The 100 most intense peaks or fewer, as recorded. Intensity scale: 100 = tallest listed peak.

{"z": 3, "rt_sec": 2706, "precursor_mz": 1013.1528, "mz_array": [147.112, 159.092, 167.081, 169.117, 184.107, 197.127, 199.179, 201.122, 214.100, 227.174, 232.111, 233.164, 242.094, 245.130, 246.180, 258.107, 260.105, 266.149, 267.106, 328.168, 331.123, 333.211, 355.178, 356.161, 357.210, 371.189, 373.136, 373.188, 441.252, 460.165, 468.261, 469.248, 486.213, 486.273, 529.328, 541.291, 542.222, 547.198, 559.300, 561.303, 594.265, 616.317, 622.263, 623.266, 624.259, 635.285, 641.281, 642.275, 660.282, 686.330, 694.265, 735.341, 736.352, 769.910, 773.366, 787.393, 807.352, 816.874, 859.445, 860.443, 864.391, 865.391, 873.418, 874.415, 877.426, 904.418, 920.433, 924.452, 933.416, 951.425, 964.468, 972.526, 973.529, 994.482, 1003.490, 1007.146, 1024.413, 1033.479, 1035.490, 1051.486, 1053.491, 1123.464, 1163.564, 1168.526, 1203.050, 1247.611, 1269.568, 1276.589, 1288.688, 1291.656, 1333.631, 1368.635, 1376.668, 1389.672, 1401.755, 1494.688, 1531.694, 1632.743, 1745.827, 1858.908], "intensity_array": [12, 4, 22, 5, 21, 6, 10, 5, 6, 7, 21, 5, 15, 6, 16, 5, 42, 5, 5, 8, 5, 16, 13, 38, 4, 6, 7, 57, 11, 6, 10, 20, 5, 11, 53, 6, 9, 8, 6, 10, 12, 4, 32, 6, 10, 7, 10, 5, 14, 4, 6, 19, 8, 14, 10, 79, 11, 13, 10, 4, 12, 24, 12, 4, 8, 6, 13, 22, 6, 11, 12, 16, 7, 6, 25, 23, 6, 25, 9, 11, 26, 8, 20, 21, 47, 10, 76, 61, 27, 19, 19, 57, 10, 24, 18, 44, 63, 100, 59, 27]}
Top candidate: QMLLFSSDQELLTYVTDEHPEWEVK
Match probability: 99%
Modified residues: none | Chemical formula: C137H205N31O45S | Monoisotopic mass: 3036.4427 Da | Precursor mass error: -2.0 ppm | Explained intensity: 61% | Bonds covered: 18 of 24 | Measured neutral mass: 3036.437 Da
Ion assignments:
147.112  y1
159.092  Imm-W
199.179  internal LL-CO
201.122  internal VT
227.174  internal LL
232.111  a2
242.094  b2-H2O
245.130  internal ML
246.180  y2
258.107  internal QE
260.105  b2
267.106  internal EH
331.123  internal SDQ
355.178  b3-H2O
356.161  b3-NH3
357.210  y3-H2O
371.189  internal QEL
373.136  internal DQE
373.188  b3
460.165  internal SDQE
468.261  b4-H2O
469.248  b4-NH3
486.213  internal DQEL
486.273  b4
542.222  internal PEWE
561.303  y4
616.317  b5-NH3
635.285  y10^2+
787.393  y6
816.874  y13^2+
873.418  y14^2+
904.418  b8-H2O
924.452  y7
994.482  y16^2+
1007.146  p-H2O^3+
1035.490  y8-H2O
1053.491  y8
1168.526  y9
1203.050  y20^2+
1269.568  y10
1276.589  y21^2+
1368.635  y11
1389.672  y23^2+
1531.694  y12
1632.743  y13
1745.827  y14
1858.908  y15

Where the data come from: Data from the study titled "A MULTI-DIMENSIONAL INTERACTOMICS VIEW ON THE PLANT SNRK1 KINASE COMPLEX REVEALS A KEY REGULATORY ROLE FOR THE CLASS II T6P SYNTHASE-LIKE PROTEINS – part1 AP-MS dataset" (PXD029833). The biological source of the sample is Arabidopsis thaliana. Protein digestion was performed with trypsin.